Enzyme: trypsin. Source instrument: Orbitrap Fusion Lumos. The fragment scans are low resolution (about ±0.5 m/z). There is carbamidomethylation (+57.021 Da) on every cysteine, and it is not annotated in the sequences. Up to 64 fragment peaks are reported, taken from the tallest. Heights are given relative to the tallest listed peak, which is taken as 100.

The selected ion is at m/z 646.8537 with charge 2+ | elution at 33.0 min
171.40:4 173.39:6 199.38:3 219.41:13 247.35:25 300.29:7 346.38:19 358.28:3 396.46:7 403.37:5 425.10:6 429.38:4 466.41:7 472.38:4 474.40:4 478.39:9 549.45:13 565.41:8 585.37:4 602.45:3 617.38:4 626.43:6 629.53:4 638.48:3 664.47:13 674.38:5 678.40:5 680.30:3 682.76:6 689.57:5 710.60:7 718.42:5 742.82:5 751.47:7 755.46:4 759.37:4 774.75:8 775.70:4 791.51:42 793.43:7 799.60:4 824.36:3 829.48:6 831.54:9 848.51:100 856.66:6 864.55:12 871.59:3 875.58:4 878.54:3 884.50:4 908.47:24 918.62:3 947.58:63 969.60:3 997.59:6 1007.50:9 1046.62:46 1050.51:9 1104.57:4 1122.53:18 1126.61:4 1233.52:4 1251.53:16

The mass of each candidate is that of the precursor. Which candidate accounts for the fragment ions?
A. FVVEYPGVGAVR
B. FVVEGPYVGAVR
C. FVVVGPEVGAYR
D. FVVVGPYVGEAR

Choose C, FVVVGPEVGAYR. Compare the matched b and y ions: 6 for A, 7 for B, 12 for C and 10 for D.

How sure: 0.99
Labelled peaks: 466.41 y4, 565.41 y5, 791.51 y7, 396.46 y7²⁺, 848.51 y8, 947.58 y9, 1046.62 y10, 247.35 b2, 346.38 b3, 884.50 b9, 831.54 y8-NH3, 710.60 b7-H2O, 219.41 a2, 799.60 a8